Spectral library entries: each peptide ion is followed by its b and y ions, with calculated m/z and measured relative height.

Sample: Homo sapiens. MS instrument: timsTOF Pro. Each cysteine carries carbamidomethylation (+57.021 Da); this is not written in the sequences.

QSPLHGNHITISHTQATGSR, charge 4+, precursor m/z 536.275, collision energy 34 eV
(420.220 667) (y4)
(491.257 439) (y5)
(529.273 379) (y10++)
(579.797 523) (y11++)
(619.316 977) (y6)
(636.339 599) (y12++)
(643.336 409) (b12++)
(720.363 1000) (y7)
(761.890 68) (y14++)
(826.419 242) (b15++)
(857.422 364) (y8)
(861.937 174) (b16++)
(915.472 144) (y17++)
(944.454 614) (y9)
(1057.538 545) (y10)
(1158.586 621) (y11)

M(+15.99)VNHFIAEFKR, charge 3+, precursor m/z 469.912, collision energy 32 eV
(325.685 431) (y5++)
(361.154 538) (b3)
(450.282 300) (y3)
(498.213 444) (b4)
(579.325 587) (y4)
(581.312 456) (y9++)
(645.281 419) (b5)
(650.362 819) (y5)
(763.446 1000) (y6)
(910.515 406) (y7)

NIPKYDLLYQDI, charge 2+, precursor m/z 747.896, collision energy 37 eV
(375.187 1000) (y3)
(538.251 832) (y4)
(651.335 851) (y5)
(731.372 776) (b6)
(844.456 832) (b7)
(957.540 570) (b8)
(1120.604 617) (b9)
(1267.657 252) (y10)
(1363.689 206) (b11)

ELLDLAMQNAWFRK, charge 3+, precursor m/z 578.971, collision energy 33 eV
(411.224 695) (y6++)
(450.282 412) (y3)
(475.254 725) (y7++)
(540.774 802) (y8++)
(576.293 450) (y9++)
(632.835 1000) (y10++)
(636.362 450) (y4)
(690.348 626) (y11++)
(707.399 519) (y5)
(803.432 405) (y13++)
(821.442 519) (y6)
(949.500 763) (y7)
(1080.541 565) (y8)

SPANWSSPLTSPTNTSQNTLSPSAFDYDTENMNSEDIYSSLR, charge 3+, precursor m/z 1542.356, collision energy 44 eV
(370.172 542) (b4)
(375.235 775) (y3)
(462.267 717) (y4)
(556.251 233) (b5)
(625.330 175) (y5)
(643.283 725) (b6)
(730.315 850) (b7)
(853.441 200) (y7)
(940.452 258) (b9)
(982.484 442) (y8)
(1041.500 350) (b10)
(1069.516 658) (y9)
(1099.963 325) (y18++)
(1128.532 658) (b11)
(1227.524 375) (y21++)
(1271.040 508) (y22++)
(1326.632 775) (b13)
(1327.582 458) (y23++)
(1428.642 1000) (y12)
(1440.675 75) (b14)
(1542.672 608) (y27++)
(1593.196 575) (y28++)